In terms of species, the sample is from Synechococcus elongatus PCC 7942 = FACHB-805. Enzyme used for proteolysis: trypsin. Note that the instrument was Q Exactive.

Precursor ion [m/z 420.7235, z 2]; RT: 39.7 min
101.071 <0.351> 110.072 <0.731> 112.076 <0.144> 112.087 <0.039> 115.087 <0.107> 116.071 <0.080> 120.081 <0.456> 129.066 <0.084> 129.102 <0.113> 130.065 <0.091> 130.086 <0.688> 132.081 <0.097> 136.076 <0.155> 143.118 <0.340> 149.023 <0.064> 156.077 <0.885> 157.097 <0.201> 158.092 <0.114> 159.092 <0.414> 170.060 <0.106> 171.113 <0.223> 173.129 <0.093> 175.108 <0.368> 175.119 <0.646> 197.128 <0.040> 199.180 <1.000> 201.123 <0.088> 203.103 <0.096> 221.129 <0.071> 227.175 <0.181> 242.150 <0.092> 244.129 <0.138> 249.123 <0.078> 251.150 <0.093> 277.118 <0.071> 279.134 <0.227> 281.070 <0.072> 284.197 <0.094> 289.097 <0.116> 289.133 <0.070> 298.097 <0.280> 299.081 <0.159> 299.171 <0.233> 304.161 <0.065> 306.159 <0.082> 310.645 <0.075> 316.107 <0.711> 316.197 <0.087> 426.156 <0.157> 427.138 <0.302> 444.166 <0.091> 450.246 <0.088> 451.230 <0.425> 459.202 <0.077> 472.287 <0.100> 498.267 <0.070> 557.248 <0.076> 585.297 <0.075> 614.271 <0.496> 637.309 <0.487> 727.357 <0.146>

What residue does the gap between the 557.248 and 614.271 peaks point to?
The peaks are 57.023 apart, matching glycine (G) with residue mass 57.021.

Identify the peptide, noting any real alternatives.
1) ILGLQC[Carbamidomethyl]H (secure)

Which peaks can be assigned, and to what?
imm Q 101.071, imm H 110.072, y1+ 156.077, a2+ 199.180, b2+ 227.175, b3+ 284.197, y2-H2O+ 298.097, GLQ internal 299.171, y2+ 316.107, y3-H2O+ 426.156, y3-NH3+ 427.138, y3+ 444.166, GLQC[Carbamidomethyl] internal 459.202, y4+ 557.248, y5+ 614.271, y6+ 727.357

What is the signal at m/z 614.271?
m/z 614.271 is assigned as y5+, that is, the last 5 residues (GLQCH), charge 1+.

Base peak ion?
The ion at m/z 199.180 is a2+, corresponding to the first 2 residues (IL), charge 1+, minus CO.

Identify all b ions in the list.
b2 and b3.